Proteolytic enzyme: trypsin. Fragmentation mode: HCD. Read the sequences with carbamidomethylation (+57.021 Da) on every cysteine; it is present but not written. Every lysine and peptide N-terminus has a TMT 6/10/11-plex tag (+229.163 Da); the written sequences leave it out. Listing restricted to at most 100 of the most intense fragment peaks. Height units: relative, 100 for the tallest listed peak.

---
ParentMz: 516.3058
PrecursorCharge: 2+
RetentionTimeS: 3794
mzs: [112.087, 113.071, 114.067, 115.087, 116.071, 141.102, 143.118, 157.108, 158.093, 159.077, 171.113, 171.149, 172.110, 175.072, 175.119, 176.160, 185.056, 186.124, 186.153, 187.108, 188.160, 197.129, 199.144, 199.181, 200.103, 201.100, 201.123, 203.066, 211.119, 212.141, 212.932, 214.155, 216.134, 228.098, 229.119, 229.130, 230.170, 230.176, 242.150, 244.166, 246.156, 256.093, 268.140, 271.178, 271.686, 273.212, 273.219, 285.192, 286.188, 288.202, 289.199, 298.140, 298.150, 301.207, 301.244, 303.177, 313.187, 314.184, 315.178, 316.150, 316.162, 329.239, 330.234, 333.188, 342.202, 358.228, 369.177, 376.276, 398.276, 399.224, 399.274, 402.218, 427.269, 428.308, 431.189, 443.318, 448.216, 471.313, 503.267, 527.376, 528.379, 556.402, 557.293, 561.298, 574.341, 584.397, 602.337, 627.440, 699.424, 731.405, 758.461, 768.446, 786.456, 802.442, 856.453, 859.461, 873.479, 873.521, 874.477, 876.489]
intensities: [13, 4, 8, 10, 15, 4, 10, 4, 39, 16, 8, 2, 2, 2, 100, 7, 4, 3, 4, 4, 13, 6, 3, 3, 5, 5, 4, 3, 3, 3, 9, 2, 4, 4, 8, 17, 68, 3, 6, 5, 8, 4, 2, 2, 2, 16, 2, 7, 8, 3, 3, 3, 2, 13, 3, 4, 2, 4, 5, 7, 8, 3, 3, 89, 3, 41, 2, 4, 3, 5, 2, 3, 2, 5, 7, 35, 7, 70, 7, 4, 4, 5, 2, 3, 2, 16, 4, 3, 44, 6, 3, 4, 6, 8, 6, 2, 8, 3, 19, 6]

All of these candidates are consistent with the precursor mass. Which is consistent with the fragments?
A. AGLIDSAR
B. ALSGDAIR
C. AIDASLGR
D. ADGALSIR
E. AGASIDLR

Answer A: AGLIDSAR. The b and y ions that match come to 12 for A, 4 for B, 3 for C, 4 for D and 5 for E.

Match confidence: 99%
Annotation:
112.087	R-NH3 immonium
143.118	int. GL-CO
157.108	y1-H2O
158.093	y1-NH3
159.077	int. SA
171.113	int. GL
175.072	int. DS-CO
175.119	y1
185.056	int. DS-H2O
201.123	int. ID-CO
203.066	int. DS
229.119	int. ID
229.130	y2-NH3
230.170	tag ion
246.156	y2
273.212	a1
298.140	int. IDS-H2O
301.207	b1
315.178	y3-H2O
316.150	int. IDS
316.162	y3-NH3
330.234	a2
333.188	y3
342.202	int. LID
358.228	b2
399.224	int. GLID
431.189	y4-NH3
443.318	a3
448.216	y4
471.313	b3
556.402	a4
561.298	y5
584.397	b4
699.424	b5
731.405	y7
758.461	a6
768.446	b6-H2O
786.456	b6